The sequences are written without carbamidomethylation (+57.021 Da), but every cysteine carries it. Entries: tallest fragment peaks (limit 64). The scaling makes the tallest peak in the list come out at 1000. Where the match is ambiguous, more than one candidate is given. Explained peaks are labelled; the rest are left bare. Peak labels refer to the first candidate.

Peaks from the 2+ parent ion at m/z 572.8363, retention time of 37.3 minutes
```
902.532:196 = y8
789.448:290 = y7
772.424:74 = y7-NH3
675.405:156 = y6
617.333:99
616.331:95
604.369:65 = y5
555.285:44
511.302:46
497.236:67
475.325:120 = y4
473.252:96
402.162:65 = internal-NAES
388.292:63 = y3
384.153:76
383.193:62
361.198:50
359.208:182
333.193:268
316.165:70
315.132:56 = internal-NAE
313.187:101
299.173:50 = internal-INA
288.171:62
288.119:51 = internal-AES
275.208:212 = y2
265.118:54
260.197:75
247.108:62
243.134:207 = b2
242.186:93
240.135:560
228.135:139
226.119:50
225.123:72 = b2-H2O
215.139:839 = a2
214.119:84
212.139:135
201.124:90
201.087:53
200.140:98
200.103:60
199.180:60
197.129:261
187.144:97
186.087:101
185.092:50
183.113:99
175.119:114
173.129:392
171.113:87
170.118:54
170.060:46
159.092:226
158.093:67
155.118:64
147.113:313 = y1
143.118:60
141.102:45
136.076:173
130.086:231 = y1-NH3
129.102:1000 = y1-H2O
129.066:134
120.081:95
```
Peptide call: EIINAESLKK
P(correct): 90%
Lower-ranked matches: -
Mods: none
Elemental formula: C50H89N13O17
Theoretical neutral mass: 1143.6499 Da
Error: +7.1 ppm
Matched intensity: 44%
Bonds covered: 8 of 9
Taxon: Treponema denticola
Precursor neutral mass: 1143.658 Da
Order taken from the database: E1-I2

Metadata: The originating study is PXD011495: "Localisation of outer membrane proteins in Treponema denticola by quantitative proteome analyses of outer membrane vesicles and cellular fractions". Sample source (organism): Treponema denticola ATCC 35405. SDS-PAGE for 6 min, in-gel trypsin digestion, Orbitrap (Q Exactive) LC-MS/MS, label-free quantification with MaxQuant. Recorded for this sample: strain: ATCC 35405. The enzyme used for digestion was trypsin. The instrument was Q Exactive, and the fragmentation method was HCD.